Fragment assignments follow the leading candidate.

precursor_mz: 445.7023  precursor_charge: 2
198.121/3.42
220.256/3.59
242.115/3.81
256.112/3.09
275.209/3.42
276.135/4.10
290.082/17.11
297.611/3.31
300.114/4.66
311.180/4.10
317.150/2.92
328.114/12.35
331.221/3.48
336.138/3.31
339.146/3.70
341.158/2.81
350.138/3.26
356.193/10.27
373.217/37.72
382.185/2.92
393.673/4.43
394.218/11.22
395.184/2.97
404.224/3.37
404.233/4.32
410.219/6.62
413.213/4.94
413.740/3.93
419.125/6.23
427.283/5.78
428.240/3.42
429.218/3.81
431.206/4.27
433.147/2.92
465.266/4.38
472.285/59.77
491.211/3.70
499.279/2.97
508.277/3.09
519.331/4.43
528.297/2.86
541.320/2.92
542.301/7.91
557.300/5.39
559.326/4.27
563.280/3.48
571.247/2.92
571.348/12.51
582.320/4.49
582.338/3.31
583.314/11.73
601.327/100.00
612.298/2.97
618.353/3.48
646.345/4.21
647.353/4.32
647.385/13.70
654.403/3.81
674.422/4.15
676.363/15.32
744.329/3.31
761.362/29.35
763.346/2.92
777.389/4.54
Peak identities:
y3+ +PTR 373.217
y4+ +V 472.285
y5+ +E 601.327
y6+ +C[+57.0215] 761.362
b2+ +[+42.0106]-SC[+57.0215] 290.082
b3+ +E 419.125
y3-NH3+ 356.193
y5-H2O+ 583.314
y6-NH3+ 744.329
Candidate: [+42.0106]-SC[+57.0215]EVPTR (prob. 80%)
Measured neutral mass: 889.390 Da

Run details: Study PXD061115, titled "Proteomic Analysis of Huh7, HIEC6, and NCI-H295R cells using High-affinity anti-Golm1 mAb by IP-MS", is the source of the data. Sample source (organism): Homo sapiens. The sample: strain: HIEC-6; treatment: control IgG pull-down; extract: immunoprecipitation. The digest was prepared with trypsin. Analysis was carried out on Bruker Daltonics timsTOF series.